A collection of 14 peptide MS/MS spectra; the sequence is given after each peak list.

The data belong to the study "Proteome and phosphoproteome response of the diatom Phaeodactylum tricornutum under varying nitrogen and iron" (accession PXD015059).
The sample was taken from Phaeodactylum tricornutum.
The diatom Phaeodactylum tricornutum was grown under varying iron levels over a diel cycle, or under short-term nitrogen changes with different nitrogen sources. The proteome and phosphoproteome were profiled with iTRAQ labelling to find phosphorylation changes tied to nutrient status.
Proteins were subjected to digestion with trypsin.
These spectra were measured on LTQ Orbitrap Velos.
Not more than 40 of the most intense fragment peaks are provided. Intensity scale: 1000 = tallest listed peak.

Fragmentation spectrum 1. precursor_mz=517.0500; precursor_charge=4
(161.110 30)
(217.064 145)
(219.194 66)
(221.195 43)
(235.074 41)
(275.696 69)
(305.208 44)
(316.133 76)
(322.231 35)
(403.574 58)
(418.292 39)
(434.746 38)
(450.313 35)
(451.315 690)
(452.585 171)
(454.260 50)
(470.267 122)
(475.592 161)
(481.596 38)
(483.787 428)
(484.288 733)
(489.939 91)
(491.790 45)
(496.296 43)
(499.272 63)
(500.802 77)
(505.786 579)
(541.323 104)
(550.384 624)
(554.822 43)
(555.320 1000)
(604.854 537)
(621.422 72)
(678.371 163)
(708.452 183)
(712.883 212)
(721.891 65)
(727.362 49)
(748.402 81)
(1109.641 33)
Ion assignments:
y1	451.315
y2	550.384
y2 2+	275.696
y3	621.422
y4	708.452
b1	418.292
b5 2+	434.746
b6 2+	470.267
b7 2+	505.786
b8	1109.641
b8 2+	555.320
b9 2+	604.854
b10 2+	678.371
b11 2+	721.891
b11-H2O 2+	712.883
b12-H2O 2+	748.402
int(M[Oxidation]S-H2O)	217.064
int(M[Oxidation]S)	235.074
Matches:
#1 [iTRAQ8plex]-LQHANAAVVM[Oxidation]SAVK[iTRAQ8plex] picked at isotope +2 (almost certain, 99%)

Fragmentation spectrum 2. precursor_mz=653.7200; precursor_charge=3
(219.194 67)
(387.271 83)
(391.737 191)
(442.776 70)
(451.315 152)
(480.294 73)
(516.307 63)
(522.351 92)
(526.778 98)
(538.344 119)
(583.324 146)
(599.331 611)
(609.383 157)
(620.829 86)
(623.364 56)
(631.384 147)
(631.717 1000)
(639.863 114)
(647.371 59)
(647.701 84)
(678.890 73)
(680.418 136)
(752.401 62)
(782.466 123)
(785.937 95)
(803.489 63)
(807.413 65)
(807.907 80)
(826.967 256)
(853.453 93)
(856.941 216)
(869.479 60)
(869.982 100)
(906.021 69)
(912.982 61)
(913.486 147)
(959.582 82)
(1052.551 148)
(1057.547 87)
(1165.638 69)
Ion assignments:
y1	451.315
y2	538.344
y3	609.383
y4	680.418
y10 2+	678.890
b7	1052.551
b8	1165.638
parent-H2O 3+	647.371
parent-NH3 3+	647.701
Matches:
#1 [iTRAQ8plex]-VTPYSAELLAASK[iTRAQ8plex] picked at isotope +1 (almost certain, 99%)

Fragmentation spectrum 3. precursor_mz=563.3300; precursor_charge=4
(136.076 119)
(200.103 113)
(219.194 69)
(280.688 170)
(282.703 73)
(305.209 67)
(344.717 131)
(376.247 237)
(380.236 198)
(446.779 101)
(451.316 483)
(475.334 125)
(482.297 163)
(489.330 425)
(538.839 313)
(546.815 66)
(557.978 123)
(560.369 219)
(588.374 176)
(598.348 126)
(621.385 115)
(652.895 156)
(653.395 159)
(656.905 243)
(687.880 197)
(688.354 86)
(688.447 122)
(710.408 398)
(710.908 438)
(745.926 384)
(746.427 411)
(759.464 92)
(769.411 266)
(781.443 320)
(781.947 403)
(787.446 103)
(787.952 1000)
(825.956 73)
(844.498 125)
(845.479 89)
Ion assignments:
y5 2+	446.779
y6 2+	482.297
y7 2+	538.839
y8 2+	588.374
y9 2+	652.895
y10 2+	710.408
y11 2+	745.926
y12 2+	781.443
y13 2+	845.479
b1	376.247
b2	489.330
b3	560.369
b5	759.464
y9 2+ isotope	653.395
y10 2+ isotope	710.908
y11 2+ isotope	746.427
y12 2+ isotope	781.947
Matches:
#1 [iTRAQ8plex]-AIAQAADEVLAGK[iTRAQ8plex]LDR picked at isotope +1 (almost certain, 99%)

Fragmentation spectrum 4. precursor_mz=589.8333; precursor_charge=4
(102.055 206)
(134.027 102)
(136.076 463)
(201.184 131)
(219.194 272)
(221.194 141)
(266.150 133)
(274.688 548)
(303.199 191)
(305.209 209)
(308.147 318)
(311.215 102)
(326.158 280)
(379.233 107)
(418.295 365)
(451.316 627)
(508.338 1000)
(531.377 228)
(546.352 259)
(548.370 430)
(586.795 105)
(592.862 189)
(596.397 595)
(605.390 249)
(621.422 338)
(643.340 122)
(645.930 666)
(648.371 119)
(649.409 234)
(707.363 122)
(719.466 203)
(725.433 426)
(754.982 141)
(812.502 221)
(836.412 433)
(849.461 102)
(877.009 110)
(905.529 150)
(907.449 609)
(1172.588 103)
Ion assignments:
y1	451.316
y2	508.338
y3	621.422
y3 2+	311.215
y8 2+	592.862
y11 2+	725.433
b1	418.295
b3	546.352
int(APP)	266.150
int(PPAI)	379.233
imm E	102.055
imm Y	136.076
tag ion	305.209
Matches:
#1 [iTRAQ8plex]-LGAC[Carbamidomethyl]EAPPAIVSTYLGK[iTRAQ8plex] picked at isotope +1 (highly likely, 85%)

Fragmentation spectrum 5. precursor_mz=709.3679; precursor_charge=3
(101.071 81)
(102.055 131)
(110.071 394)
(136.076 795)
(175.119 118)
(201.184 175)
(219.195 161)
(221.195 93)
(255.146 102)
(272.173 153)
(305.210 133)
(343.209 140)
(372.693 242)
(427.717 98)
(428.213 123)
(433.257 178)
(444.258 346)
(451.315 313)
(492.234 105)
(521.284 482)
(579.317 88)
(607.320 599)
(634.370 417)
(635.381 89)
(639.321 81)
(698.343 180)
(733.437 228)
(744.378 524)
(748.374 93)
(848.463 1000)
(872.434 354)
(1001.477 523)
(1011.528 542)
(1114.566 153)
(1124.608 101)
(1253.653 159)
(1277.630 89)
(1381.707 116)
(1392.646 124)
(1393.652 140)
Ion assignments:
y1	175.119
y2	272.173
y3	343.209
y4	444.258
y5	607.320
y6	744.378
y6 2+	372.693
y7	872.434
y8	1001.477
y9	1114.566
y10	1277.630
y10 2+	639.321
y11	1392.646
b2	521.284
b3	634.370
b4	733.437
b5	848.463
b6	1011.528
b7	1124.608
b8	1253.653
b9	1381.707
y2-NH3	255.146
y7-H2O 2+	427.717
y7-NH3 2+	428.213
y8-H2O 2+	492.234
imm Q	101.071
imm H	110.071
imm Y	136.076
tag ion	305.210
y11 isotope	1393.652
Matches:
#1 [iTRAQ8plex]-TDLVDYIQ[Deamidated]QHYTAPR picked at isotope +1 (highly likely, 90%)

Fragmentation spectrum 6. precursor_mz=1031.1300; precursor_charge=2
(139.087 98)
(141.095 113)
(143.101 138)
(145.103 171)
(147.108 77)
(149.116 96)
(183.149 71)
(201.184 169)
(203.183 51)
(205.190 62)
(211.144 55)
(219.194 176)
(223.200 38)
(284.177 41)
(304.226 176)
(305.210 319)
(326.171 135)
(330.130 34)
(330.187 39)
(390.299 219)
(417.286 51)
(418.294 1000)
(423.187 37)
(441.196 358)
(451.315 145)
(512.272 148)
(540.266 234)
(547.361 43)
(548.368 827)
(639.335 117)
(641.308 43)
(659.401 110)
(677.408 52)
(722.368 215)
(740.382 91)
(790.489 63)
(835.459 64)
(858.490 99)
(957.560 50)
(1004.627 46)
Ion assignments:
y1	451.315
y2	548.368
y3	677.408
y4	790.489
y6	1004.627
y9 2+	659.401
b1	418.294
b5	858.490
b6	957.560
a1	390.299
int(PL-CO)	183.149
int(PL)	211.144
int(PLD)	326.171
int(DDV)	330.130
int(PLDD)	441.196
int(PLDDV)	540.266
int(PLDDVV)	639.335
tag ion	305.210
Matches:
#1 [iTRAQ8plex]-IPLDDVVTILEPK[iTRAQ8plex] picked at isotope +1 (almost certain, 99%)

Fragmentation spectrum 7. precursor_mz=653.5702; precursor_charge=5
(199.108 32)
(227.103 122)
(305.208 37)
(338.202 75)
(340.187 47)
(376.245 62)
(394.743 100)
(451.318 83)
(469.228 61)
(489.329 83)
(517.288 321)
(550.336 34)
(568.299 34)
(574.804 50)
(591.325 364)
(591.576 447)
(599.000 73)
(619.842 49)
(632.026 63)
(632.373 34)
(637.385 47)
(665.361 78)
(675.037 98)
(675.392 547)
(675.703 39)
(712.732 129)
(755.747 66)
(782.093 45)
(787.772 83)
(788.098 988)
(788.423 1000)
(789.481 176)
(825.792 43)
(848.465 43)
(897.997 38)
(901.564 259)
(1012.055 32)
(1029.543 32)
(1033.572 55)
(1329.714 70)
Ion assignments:
y1	451.318
y6	1033.572
y6 2+	517.288
y7 2+	574.804
y9 2+	848.465
y10 2+	897.997
y10 3+	599.000
y11 3+	632.026
y12 2+	1012.055
y12 3+	675.037
y13 3+	712.732
y14 3+	755.747
y15 3+	788.098
y16 3+	825.792
b1	376.245
b2	489.329
b4	675.392
b6	901.564
b19-NH3 2+	1329.714
int(PE-CO)	199.108
int(PE)	227.103
int(LPE)	340.187
int(PEIE)	469.228
int(PEIEV)	568.299
Matches:
#1 [iTRAQ8plex]-AIADLLPEIEVVK[iTRAQ8plex]DDPFNSHK[iTRAQ8plex] picked at isotope +1 (almost certain, 99%)

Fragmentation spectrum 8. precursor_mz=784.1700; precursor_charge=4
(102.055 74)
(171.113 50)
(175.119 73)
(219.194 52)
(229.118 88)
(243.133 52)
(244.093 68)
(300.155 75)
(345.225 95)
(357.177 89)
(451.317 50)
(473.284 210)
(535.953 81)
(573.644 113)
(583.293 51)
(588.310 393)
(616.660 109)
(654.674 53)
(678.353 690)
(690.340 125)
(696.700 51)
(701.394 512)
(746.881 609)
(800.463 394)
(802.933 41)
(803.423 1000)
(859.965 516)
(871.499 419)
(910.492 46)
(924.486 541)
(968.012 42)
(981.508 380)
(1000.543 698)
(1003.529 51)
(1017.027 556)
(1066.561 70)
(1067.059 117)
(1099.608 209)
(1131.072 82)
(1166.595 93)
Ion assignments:
y1	175.119
y3	345.225
y4	473.284
y5	588.310
y6	701.394
y7	800.463
y8	871.499
y9	1000.543
y10	1099.608
b9 2+	690.340
b10 2+	746.881
b11 2+	803.423
b12 2+	859.965
b13 2+	924.486
b14 2+	981.508
b15 2+	1017.027
b16 2+	1066.561
b17 2+	1131.072
b18 2+	1166.595
int(AV)	171.113
int(DL)	229.118
int(LE)	243.133
int(EN)	244.093
int(AVE)	300.155
int(LEN)	357.177
imm E	102.055
b16 2+ isotope	1067.059
Matches:
#1 [iTRAQ8plex]-YDLDRPDEALLLENAVEAVLDQGLR picked at isotope +2 (almost certain, 99%)

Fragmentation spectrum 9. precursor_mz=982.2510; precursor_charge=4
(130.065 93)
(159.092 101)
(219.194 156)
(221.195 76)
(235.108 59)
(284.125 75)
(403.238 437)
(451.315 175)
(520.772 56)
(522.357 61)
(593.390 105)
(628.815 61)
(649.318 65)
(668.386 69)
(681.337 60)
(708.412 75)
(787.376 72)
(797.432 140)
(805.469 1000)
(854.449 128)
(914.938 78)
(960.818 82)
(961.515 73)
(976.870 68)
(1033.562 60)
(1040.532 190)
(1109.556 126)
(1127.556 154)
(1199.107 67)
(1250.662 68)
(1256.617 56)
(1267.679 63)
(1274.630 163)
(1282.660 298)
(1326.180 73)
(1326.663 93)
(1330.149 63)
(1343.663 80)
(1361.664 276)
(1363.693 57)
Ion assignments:
y1	451.315
y2	522.357
y3	593.390
y4	708.412
y5	805.469
y5 2+	403.238
y9	1267.679
y18 2+	1282.660
y19 2+	1326.180
b3	668.386
b4	797.432
b5	854.449
b6	1040.532
b7	1127.556
b8	1274.630
b9	1361.664
y9-NH3	1250.662
b7-H2O	1109.556
b8-H2O	1256.617
b9-H2O	1343.663
int(SF)	235.108
int(PAD)	284.125
imm W	159.092
Matches:
#1 [iTRAQ8plex]-SYIEGWSFSPADSEM[Oxidation]FAK[iTRAQ8plex]FESVPDAAK[iTRAQ8plex] picked at isotope +1 (highly likely, 90%)
#2 [iTRAQ8plex]-SYIEGWSFSP[Oxidation]ADSEMFAK[iTRAQ8plex]FESVPDAAK[iTRAQ8plex] picked at isotope +1 (less likely, 10%)
The site of the modification is ambiguous.

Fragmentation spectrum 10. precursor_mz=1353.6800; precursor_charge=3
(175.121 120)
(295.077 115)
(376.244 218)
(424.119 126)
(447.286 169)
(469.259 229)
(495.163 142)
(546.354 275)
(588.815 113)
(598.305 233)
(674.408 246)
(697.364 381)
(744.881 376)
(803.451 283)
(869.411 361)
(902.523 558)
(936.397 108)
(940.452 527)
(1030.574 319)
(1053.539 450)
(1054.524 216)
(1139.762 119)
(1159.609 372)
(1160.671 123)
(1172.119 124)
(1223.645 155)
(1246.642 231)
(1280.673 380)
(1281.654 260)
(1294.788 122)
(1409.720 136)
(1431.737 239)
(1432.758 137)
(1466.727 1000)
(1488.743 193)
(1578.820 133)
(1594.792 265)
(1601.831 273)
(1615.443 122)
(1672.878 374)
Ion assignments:
y1	175.121
y3	469.259
y4	598.305
y16 2+	869.411
b1	376.244
b2	447.286
b3	546.354
b4	674.408
b5	803.451
b6	902.523
b7	1030.574
b8	1159.609
b9	1246.642
b11	1431.737
b12	1488.743
b13	1601.831
b14	1672.878
Matches:
#1 [iTRAQ8plex]-AAVQEVQESGQGLAAIMMEALQGEGGIIAGDEEFFR picked at isotope +3 (highly likely, 85%)

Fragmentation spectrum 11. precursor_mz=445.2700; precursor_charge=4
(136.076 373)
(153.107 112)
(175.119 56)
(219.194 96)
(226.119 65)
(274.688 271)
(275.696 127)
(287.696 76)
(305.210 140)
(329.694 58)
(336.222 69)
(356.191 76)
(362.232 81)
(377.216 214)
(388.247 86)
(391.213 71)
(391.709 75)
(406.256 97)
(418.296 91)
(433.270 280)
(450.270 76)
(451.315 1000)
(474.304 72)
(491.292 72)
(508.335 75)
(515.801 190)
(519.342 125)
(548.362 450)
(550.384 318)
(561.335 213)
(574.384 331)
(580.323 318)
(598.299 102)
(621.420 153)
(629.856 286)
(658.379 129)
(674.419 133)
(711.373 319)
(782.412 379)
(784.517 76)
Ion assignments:
y1	175.119
y4	598.299
y5 2+	515.801
y6 2+	580.323
y7 2+	629.856
b1	406.256
b2	519.342
imm Y	136.076
tag ion	305.210
Matches:
#1 [iTRAQ8plex]-TIVEK[iTRAQ8plex]YYPR picked at isotope +1 (almost certain, 99%)

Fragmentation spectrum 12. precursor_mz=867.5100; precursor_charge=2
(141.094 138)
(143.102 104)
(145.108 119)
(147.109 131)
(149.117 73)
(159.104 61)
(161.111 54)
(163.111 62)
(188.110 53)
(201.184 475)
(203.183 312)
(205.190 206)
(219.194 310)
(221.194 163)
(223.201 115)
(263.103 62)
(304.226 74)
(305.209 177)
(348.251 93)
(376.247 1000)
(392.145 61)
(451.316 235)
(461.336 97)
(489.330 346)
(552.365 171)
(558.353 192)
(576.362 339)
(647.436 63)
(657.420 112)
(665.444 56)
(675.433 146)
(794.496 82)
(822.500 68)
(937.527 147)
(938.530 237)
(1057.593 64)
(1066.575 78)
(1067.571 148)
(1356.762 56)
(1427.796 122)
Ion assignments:
y1	451.316
y2	552.365
y3	665.444
y4	794.496
b1	376.247
b2	489.330
b3	576.362
b4	675.433
b5	822.500
b6	937.527
b7	1066.575
y3-H2O	647.436
b3-H2O	558.353
b4-H2O	657.420
a1	348.251
a2	461.336
int(FD)	263.103
int(FDE)	392.145
tag ion	305.209
b6 isotope	938.530
b7 isotope	1067.571
Matches:
#1 [iTRAQ8plex]-ALSVFDELTK[iTRAQ8plex] picked at isotope +3 (almost certain, 99%)

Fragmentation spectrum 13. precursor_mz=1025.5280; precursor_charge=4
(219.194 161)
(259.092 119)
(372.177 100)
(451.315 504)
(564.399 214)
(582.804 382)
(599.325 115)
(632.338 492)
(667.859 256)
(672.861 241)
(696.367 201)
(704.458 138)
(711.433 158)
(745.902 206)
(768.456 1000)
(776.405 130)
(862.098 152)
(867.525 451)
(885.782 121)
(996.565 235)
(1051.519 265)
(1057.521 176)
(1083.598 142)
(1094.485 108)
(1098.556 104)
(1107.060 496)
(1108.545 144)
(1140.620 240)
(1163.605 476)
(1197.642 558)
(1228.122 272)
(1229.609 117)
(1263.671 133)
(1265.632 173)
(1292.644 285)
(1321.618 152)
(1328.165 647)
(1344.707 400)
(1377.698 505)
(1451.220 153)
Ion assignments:
y1	451.315
y2	564.399
y3	711.433
y4	768.456
y5	867.525
y6	996.565
y7	1083.598
y8	1140.620
y9	1197.642
y9 2+	599.325
y10	1344.707
y10 2+	672.861
b8	1051.519
b10	1263.671
b19 2+	1057.521
b20 2+	1107.060
b21 2+	1163.605
b22 2+	1228.122
b23 2+	1292.644
b24 2+	1328.165
b25 2+	1377.698
b26 2+	1451.220
y4-CH4SO	704.458
int(EE)	259.092
int(LEE)	372.177
Matches:
#1 [iTRAQ8plex]-ASSTGDIDLVAGVGC[Carbamidomethyl]HPATVLEEAVFGGSEVGM[Oxidation]LK[iTRAQ8plex] picked at isotope +1 (almost certain, 99%)

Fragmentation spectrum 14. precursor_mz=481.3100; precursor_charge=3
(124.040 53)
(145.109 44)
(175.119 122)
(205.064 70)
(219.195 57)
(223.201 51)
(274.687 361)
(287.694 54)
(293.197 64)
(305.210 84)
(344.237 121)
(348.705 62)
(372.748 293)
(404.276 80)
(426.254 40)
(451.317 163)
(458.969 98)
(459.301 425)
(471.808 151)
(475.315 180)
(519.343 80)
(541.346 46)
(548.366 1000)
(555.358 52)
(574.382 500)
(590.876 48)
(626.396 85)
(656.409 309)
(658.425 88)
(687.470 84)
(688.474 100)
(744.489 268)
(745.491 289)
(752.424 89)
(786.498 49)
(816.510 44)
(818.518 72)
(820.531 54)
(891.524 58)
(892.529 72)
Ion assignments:
y1	451.317
y2	548.366
y2 2+	274.687
y4	752.424
b1	404.276
b2	475.315
b3	574.382
b4	687.470
b5	744.489
b6	891.524
parent-CH4SO 3+	458.969
int(GM[Oxidation])	205.064
tag ion	305.210
parent-CH4SO 3+ isotope	459.301
b4 isotope	688.474
b5 isotope	745.491
b6 isotope	892.529
Matches:
#1 [iTRAQ8plex]-VAVIGM[Oxidation]PK[iTRAQ8plex] picked at isotope +3 (almost certain, 99%)